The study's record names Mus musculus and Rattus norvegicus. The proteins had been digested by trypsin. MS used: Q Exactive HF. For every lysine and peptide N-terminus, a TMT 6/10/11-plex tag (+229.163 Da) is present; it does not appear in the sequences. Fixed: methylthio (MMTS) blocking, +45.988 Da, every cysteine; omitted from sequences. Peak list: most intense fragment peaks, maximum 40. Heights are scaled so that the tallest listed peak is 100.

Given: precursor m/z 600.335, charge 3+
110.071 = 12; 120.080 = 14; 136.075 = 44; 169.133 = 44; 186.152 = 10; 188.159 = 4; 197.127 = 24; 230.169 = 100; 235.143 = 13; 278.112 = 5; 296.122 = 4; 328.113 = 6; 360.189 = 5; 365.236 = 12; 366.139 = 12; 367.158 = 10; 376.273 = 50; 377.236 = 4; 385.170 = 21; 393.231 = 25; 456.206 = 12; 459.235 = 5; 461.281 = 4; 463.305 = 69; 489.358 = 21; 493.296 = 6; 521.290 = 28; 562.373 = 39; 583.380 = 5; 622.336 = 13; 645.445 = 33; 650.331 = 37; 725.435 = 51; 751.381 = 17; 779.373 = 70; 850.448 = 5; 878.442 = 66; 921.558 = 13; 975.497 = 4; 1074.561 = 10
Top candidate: YQEEVPVYVSK (confidence 99%)
Modifications: only the fixed ones; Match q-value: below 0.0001; Neutral mass: 1797.983 Da; Residues whose order the peaks leave open: none
Peak annotations: tag ion (230.17) | b4 (779.37) | y2 (463.31) | b5 (878.44) | y4 (725.44) | y1 (376.27) | internal-VP-CO (169.13) | imm Y (136.08) | y3 (562.37) | b3 (650.33) | b2 (521.29) | b1 (393.23) | internal-VP (197.13) | a4 (751.38) | a3 (622.34) | y6 (921.56) | a1 (365.24) | b7 (1074.56) | a2 (493.30) | a5 (850.45) | internal-PVY (360.19) | y6^2+ (461.28) | b6 (975.50)